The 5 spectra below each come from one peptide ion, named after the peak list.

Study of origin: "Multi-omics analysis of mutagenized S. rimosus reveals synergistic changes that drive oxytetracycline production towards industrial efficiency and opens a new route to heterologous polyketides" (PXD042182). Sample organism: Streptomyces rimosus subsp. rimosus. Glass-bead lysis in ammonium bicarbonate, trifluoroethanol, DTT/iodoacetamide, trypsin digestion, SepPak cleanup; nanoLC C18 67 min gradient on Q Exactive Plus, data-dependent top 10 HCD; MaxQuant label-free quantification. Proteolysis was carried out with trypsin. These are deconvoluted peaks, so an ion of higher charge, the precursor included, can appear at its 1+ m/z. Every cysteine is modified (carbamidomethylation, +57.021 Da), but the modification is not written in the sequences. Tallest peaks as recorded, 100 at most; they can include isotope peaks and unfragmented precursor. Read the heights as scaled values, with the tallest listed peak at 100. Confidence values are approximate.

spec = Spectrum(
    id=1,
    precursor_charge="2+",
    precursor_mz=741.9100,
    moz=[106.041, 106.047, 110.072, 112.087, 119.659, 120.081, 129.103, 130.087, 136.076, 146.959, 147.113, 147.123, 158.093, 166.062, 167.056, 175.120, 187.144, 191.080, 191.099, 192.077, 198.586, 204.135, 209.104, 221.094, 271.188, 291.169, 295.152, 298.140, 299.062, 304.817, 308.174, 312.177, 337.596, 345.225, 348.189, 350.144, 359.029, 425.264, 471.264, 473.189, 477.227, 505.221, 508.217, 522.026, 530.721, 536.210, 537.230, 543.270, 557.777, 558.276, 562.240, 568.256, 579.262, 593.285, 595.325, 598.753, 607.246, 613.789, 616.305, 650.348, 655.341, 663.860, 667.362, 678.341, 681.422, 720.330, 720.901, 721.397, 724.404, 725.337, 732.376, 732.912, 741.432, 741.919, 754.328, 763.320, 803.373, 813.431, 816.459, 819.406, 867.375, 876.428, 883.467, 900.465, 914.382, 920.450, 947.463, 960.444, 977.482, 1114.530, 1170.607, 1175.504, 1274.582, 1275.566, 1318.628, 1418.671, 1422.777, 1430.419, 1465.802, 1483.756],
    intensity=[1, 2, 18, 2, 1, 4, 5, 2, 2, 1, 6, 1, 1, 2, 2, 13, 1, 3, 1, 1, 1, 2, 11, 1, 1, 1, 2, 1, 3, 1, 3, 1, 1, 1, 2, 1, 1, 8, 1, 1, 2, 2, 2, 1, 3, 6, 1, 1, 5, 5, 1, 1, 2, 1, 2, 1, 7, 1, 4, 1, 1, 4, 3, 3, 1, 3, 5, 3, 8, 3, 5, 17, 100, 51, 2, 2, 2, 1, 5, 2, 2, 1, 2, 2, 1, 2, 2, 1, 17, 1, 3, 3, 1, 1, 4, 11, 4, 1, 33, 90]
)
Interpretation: RRPAADGTLAEVAR (good)
Elemental formula: C61H107N23O20 | Backbone bonds with an ion: 5 of 13 | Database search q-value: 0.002 | Species: Streptomyces rimosus | Neutral mass: 1481.805 Da | Order taken from the database: P3-D6, G7-E11, V12-A13
Annotated peaks:
  112.087 imm. R-NH3
  158.093 y1-NH3
  175.120 y1
  345.225 y3
  655.341 y13-NH3++
  663.860 y13++
  667.362 b6
  732.912 p-H2O++
  816.459 y8
  1170.607 y12

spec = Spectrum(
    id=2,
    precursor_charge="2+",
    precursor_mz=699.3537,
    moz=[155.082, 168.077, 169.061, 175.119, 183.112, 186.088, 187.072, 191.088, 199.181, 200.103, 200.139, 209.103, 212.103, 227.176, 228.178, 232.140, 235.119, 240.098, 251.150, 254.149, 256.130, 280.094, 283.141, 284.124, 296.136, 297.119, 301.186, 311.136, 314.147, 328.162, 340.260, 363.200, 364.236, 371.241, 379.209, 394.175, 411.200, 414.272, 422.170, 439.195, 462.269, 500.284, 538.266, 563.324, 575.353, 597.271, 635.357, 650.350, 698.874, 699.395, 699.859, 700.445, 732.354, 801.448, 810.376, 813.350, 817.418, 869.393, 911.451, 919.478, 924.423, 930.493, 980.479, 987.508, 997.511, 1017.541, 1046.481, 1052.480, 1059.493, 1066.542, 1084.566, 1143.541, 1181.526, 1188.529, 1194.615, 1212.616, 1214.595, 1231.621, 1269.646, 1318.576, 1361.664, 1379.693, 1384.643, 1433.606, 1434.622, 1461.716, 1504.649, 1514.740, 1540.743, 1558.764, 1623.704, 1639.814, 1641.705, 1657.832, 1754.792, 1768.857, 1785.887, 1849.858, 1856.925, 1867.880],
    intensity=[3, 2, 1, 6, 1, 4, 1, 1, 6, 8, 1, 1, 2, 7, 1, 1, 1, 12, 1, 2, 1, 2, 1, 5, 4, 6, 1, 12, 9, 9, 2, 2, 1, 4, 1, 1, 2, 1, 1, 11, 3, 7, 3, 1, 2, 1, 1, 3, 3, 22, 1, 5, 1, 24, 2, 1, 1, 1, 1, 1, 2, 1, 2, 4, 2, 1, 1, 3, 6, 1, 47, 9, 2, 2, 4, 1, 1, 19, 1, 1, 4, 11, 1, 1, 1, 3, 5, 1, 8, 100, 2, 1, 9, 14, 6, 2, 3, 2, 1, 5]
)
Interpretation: QGQPGEPELVSTR (firm)
Elemental formula: C58H96N18O22 | Backbone bonds with an ion: 10 of 12 | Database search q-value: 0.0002 | Species: Streptomyces rimosus | Neutral mass: 1396.693 Da | Order taken from the database: P7-E8, S11-T12
Annotated peaks:
  168.077 b2-H2O
  169.061 b2-NH3
  175.119 y1
  186.088 b2
  283.141 int GQP
  284.124 int PGE
  296.136 b3-H2O
  297.119 b3-NH3
  314.147 b3
  363.200 y3
  394.175 b4-NH3
  411.200 b4
  462.269 y4
  575.353 y5
  801.448 y7
  930.493 y8
  987.508 y9
  1084.566 y10
  1194.615 y11-H2O
  1212.616 y11
  1269.646 y12

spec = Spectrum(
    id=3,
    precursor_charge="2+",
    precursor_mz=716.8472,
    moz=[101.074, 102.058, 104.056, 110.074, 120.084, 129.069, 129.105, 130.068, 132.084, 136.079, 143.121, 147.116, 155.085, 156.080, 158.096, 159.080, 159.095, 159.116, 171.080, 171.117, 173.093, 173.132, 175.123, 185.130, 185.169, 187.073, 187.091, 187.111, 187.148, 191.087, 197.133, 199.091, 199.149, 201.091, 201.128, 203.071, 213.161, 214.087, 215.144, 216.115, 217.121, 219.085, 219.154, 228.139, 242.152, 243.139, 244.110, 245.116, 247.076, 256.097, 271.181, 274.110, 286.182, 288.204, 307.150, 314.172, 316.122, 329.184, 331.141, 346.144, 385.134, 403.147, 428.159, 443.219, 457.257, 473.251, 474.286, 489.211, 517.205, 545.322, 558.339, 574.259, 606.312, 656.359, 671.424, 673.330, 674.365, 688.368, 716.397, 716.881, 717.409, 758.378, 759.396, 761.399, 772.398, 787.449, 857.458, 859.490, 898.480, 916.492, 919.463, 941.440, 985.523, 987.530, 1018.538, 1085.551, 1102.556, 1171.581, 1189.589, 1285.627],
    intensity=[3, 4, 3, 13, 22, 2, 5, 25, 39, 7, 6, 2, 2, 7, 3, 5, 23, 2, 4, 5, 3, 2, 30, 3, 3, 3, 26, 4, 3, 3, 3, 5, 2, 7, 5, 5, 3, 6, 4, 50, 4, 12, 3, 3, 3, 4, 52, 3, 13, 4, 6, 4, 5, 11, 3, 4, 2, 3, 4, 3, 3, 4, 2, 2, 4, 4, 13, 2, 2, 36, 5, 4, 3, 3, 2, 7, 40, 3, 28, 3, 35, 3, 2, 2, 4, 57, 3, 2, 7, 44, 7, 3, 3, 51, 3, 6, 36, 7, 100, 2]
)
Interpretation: GWSDAELEAWLR (firm)
Elemental formula: C65H93N17O20 | Backbone bonds with an ion: 9 of 11 | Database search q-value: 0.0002 | Species: Streptomyces rimosus | Neutral mass: 1431.680 Da | Order taken from the database: G1-W2, L11-R12
Annotated peaks:
  187.073 int DA
  216.115 a2
  217.121 a2 iso1
  244.110 b2
  288.204 y2
  314.172 int AEL
  331.141 b3
  403.147 int SDAE
  428.159 b4-H2O
  457.257 y3-NH3
  474.286 y3
  489.211 a5
  517.205 b5
  545.322 y4
  656.359 y5-H2O
  674.365 y5
  787.449 y6
  898.480 y7-H2O
  916.492 y7
  987.530 y8
  1102.556 y9
  1171.581 y10-H2O
  1189.589 y10

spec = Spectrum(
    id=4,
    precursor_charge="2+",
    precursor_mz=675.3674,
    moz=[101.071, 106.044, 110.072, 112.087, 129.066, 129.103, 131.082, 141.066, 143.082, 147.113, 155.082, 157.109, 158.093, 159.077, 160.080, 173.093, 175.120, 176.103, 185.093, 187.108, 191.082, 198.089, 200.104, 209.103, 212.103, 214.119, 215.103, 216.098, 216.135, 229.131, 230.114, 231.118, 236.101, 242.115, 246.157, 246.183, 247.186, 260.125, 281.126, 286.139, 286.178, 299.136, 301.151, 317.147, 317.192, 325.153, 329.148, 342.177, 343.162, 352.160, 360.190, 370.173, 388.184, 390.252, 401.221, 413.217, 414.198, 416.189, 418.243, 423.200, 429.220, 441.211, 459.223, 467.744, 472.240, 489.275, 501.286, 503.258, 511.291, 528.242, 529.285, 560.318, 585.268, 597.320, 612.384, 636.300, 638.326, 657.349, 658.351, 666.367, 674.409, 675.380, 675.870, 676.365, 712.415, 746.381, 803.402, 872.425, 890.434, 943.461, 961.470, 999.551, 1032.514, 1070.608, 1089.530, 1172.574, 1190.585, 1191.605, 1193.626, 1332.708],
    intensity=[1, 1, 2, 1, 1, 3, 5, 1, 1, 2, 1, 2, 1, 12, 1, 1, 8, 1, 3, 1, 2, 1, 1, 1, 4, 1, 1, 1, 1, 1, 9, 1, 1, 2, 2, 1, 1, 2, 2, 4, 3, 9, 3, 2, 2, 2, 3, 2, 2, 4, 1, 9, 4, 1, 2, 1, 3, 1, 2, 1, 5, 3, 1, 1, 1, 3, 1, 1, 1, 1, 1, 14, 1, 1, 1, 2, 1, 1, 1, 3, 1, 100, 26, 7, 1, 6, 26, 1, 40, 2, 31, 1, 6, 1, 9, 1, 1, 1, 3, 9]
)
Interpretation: RPPSAEPQAAVAR (good)
Elemental formula: C57H96N20O18 | Backbone bonds with an ion: 6 of 12 | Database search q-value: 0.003 | Species: Streptomyces rimosus | Neutral mass: 1348.720 Da | Order taken from the database: P2-E6, P7-A9
Annotated peaks:
  101.071 imm. Q
  112.087 imm. R-NH3
  157.109 y1-H2O
  158.093 y1-NH3
  175.120 y1
  229.131 y2-NH3
  246.157 y2
  459.223 b9-NH3++
  467.744 b9++
  503.258 b10++
  597.320 y12++
  638.326 b6
  666.367 p-H2O++
  712.415 y7
  1193.626 y12

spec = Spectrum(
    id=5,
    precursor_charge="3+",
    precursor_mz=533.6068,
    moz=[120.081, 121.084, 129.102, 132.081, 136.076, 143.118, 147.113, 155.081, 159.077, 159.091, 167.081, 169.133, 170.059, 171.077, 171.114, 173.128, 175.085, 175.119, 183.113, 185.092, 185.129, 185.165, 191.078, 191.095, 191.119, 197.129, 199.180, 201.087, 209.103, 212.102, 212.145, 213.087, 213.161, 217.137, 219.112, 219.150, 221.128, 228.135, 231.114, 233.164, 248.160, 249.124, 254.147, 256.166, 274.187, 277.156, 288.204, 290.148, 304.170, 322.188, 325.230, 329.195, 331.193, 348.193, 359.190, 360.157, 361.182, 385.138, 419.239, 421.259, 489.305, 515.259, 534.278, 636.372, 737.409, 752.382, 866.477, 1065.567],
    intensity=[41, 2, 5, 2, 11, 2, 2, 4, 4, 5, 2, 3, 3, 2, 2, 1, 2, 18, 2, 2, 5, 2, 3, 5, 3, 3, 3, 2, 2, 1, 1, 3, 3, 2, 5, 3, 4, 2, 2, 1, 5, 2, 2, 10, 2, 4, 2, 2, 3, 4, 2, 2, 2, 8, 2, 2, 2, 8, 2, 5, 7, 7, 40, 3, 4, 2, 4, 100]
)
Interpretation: LNSAEAFETFLQTK (firm)
Elemental formula: C72H111N17O24 | Backbone bonds with an ion: 7 of 13 | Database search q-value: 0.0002 | Species: Streptomyces rimosus | Neutral mass: 1597.799 Da | Order taken from the database: L1-N2, S3-F7, L11-Q12
Annotated peaks:
  120.081 imm. F
  121.084 imm. F iso1
  129.102 y1-H2O
  147.113 y1
  228.135 b2
  248.160 y2
  359.190 y3-NH3
  489.305 y4
  636.372 y5
  737.409 y6
  866.477 y7